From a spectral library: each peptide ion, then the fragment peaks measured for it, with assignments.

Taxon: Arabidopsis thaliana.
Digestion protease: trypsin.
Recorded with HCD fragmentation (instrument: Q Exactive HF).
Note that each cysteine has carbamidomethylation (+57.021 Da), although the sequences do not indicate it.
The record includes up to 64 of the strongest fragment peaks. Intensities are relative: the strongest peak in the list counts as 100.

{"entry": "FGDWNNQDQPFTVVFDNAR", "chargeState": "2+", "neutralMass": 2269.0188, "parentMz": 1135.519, "peaks": [[109.913, 4], [120.081, 11, "F immonium"], [175.119, 7, "y1"], [245.650, 5], [302.061, 10], [302.103, 31], [320.125, 7, "b3"], [360.197, 25, "y3"], [475.225, 23, "y4"], [478.203, 8], [622.297, 53, "y5"], [646.639, 6], [679.469, 6], [721.365, 49, "y6"], [722.359, 7], [820.429, 13, "y7"], [832.626, 6], [845.326, 8, "b7-NH3"], [877.729, 6], [879.575, 5], [921.479, 13, "y8"], [1088.398, 6, "b9-NH3"], [1105.444, 7, "b9"], [1165.597, 100, "y10"], [1293.652, 21, "y11"], [1408.681, 28, "y12"], [1576.648, 6], [1826.950, 7], [1849.383, 7], [2264.571, 7]]}
Chance of being right: 0.99

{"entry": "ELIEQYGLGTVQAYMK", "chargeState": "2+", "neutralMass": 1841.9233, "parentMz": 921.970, "peaks": [[110.072, 13], [131.118, 11], [133.043, 10], [136.076, 19, "Y immonium"], [175.119, 13], [215.139, 14, "a2"], [223.108, 100], [243.134, 44, "b2"], [251.103, 79], [258.109, 8], [274.122, 15], [275.081, 25], [278.154, 8, "y2"], [292.140, 12], [338.207, 9, "b3-H2O"], [356.218, 9, "b3"], [364.186, 22], [371.192, 8, "int. IEQ"], [388.165, 27], [391.210, 9], [512.256, 11, "y4"], [530.221, 8], [547.330, 8], [639.254, 8], [640.323, 9], [680.816, 10], [716.338, 17], [754.357, 10], [754.862, 11], [807.404, 11], [830.891, 11], [831.394, 35], [831.895, 45], [881.420, 7], [881.914, 16], [882.415, 24], [897.450, 33, "y8"], [939.431, 8], [996.453, 8], [996.941, 9], [1004.954, 15], [1005.450, 33], [1009.465, 9], [1010.492, 16], [1011.462, 12], [1046.526, 19], [1061.987, 10], [1062.492, 15], [1067.553, 38, "y10"], [1110.504, 8], [1119.017, 13], [1119.516, 25], [1157.536, 10], [1191.010, 9], [1199.045, 12], [1199.532, 23], [1230.622, 27, "y11"], [1256.073, 8], [1270.573, 13], [1271.577, 24], [1272.577, 27], [1370.642, 13], [1487.719, 11, "y13"], [1662.781, 12]]}
Chance of being right: 0.99